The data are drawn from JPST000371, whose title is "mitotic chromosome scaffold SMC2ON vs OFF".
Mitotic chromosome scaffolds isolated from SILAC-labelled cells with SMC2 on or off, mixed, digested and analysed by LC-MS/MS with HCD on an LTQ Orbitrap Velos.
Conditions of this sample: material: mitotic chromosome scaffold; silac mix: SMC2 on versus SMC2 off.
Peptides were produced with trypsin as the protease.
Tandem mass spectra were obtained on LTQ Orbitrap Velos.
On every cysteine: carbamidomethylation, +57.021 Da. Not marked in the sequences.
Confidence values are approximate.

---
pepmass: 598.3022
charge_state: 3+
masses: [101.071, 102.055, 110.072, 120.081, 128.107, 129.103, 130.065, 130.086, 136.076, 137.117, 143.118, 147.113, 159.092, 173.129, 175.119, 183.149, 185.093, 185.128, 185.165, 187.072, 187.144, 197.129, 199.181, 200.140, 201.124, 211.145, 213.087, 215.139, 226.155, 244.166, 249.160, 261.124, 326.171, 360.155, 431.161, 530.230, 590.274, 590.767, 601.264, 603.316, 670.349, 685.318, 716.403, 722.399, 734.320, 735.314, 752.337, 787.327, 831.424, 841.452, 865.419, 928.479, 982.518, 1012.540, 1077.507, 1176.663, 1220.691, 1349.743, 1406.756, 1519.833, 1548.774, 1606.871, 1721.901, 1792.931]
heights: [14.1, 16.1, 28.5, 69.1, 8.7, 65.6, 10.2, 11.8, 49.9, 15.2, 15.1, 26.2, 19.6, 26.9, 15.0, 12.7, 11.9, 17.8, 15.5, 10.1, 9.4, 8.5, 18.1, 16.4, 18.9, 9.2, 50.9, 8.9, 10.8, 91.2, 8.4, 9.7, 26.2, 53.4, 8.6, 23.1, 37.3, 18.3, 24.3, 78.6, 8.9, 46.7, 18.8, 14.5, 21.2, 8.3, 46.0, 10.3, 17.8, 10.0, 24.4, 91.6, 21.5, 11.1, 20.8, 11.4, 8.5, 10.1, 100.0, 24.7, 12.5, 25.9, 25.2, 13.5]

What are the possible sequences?
  VKYCNSLPDIPFDPK	near certain, 99%

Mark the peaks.
y(1) +K = 147.11; y(2) +P = 244.17; y(5) +PFD = 603.32; y(6) +I = 716.40; y(7) +D = 831.42; y(8) +P = 928.48; b(6) = 752.34; b(7) +L = 865.42; b(9) +PD = 1077.51; y(1)-H2O = 129.10; y(1)-NH3 = 130.09; y(2)-H2O = 226.16; b(2)-NH3 = 211.15; b(6)-H2O = 734.32; b(6)-NH3 = 735.31; int LPD = 326.17; int PFD = 360.16; int PDIPFD = 685.32; imm. F = 120.08; imm. Y = 136.08

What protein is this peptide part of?
RNA polymerase II-associated factor 1 homolog (PAF1, A0A8V0XVQ2), residues 34 to 48.

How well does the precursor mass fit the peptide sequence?
The calculated m/z comes out at 598.3028, for an error of -1.0 ppm.

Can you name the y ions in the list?
y1, y2, y5, y6, y7 and y8.

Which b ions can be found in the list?
b6, b7 and b9.